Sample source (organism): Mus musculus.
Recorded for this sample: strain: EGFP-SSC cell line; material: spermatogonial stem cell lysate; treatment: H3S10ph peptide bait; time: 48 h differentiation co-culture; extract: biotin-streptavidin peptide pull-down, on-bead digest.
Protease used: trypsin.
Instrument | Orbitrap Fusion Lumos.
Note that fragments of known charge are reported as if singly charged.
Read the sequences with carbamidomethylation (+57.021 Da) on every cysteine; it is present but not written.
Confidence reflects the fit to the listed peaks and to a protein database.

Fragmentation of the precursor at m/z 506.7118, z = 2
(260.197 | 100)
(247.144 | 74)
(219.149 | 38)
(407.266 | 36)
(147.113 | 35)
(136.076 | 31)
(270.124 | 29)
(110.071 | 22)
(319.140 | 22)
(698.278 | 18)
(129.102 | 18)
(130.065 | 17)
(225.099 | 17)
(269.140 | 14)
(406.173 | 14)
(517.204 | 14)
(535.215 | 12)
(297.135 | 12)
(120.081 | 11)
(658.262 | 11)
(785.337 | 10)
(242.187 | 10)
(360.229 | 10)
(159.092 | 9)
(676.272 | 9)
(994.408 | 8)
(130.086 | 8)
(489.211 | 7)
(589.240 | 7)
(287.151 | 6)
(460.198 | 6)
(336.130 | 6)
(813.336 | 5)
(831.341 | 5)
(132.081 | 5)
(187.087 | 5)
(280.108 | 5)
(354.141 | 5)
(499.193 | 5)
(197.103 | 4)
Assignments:
319.140	y2
406.173	y3
535.215	y4
698.278	y5
831.341	b6
517.204	y4-18
297.135	b2-18
460.198	b3-18
589.240	b4-18
676.272	b5-18
813.336	b6-18
287.151	a2
336.130	internal ESH-18
354.141	internal ESH
110.071	imm. H
136.076	imm. Y
159.092	imm. W
Call: QWYESHY
How sure: secure
Modified residues: none
Formula: C48H57N11O14
Precursor error: +0.4 ppm
Backbone bonds with an ion: 5 of 6
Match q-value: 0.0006
Protein match: Small ribosomal subunit protein eS8 (Rps8, P62242)
Precursor neutral mass: 1011.409 Da
Peptide ends: one end was not made by the enzyme
Order not shown by the fragments: Q1-W2